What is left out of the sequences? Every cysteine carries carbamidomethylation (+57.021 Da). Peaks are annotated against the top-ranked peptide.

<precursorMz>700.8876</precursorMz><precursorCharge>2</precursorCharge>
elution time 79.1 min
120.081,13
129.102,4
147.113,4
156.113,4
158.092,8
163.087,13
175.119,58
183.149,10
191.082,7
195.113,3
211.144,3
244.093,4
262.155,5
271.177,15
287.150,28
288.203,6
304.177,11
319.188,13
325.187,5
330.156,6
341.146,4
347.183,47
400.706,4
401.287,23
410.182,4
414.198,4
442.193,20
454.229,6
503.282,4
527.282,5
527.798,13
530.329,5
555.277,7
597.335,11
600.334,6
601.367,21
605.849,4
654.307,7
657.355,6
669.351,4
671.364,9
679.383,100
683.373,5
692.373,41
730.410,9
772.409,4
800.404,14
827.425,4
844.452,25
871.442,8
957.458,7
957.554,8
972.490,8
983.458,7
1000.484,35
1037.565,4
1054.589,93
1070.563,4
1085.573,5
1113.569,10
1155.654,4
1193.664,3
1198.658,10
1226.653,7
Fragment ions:
| m/z | ion |
|---|---|
| 175.119 | y1 +R |
| 288.203 | y2 +L |
| 401.287 | y3 +I |
| 530.329 | y4 +E |
| 601.367 | y5 +A |
| 730.410 | y6 +E |
| 844.452 | y7 +N |
| 1054.589 | y9 +PL |
| 527.798 | y9++ |
| 605.849 | y10++ +R |
| 191.082 | b1 +[Carbamyl]-F |
| 347.183 | b2 +R |
| 671.364 | b5 +PLN |
| 800.404 | b6 +E |
| 400.706 | b6++ |
| 871.442 | b7 +A |
| 1000.484 | b8 +E |
| 1113.569 | b9 +I |
| 1226.653 | b10 +L |
| 158.092 | y1-NH3 |
| 271.177 | y2-NH3 |
| 827.425 | y7-NH3 |
| 1037.565 | y9-NH3 |
| 1193.664 | y10-NH3 |
| 597.335 | y10-NH3++ |
| 330.156 | b2-NH3 |
| 983.458 | b8-NH3 |
| 163.087 | a1 |
| 319.188 | a2 |
| 772.409 | a6 |
| 972.490 | a8 |
| 1085.573 | a9 |
| 1198.658 | a10 |
| 692.373 | prec-NH3++ |
| 183.149 | internal-PL-CO |
| 211.144 | internal-PL |
| 244.093 | internal-NE |
| 325.187 | internal-PLN |
| 454.229 | internal-PLNE |
| 654.307 | internal-PLNEAE |
| 120.081 | imm. F |
Shortlist: {"[Carbamyl]-FRPLNEAEILR": "confident"}
Theoretical neutral mass: 1399.7572 Da
Mass error: +2.5 ppm
Matched intensity: 70%
Cleavages seen: 9 of 10
Taxon: Homo sapiens

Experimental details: The sample was taken from Homo sapiens. Sample details: clinical group: histologically normal; time: fetal; material: brain; extract: basic reversed-phase peptide fractionation; method: basic reversed-phase fractionation, LTQ Orbitrap Elite; fraction: 24. For digestion, trypsin was used. Method used for fragmentation: HCD.